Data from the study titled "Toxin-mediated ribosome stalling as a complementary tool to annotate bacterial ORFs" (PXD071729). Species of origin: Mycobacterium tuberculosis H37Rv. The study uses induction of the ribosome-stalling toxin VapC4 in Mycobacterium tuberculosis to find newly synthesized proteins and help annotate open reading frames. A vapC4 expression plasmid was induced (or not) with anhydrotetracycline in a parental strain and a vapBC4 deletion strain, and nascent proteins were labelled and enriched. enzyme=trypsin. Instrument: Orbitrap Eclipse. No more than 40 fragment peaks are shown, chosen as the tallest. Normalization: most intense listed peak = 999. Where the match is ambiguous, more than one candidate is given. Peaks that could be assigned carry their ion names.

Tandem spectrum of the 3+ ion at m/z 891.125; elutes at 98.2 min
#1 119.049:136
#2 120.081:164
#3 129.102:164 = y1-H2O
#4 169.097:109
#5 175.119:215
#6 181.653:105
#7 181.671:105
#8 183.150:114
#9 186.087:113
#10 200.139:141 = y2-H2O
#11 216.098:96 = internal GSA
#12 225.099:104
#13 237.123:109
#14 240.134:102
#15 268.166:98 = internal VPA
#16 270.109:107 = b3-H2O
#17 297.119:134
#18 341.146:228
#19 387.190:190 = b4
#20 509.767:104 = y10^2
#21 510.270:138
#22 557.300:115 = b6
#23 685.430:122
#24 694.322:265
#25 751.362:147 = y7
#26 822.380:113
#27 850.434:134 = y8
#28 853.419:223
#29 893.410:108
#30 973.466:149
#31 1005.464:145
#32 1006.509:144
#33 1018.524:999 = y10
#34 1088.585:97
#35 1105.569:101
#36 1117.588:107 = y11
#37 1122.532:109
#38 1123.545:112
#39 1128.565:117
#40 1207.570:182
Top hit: ASEVVANGSAQLLEGQVPAVSTMVDAK
Certainty: tentative, 60%
Neutral mass: 2670.353 Da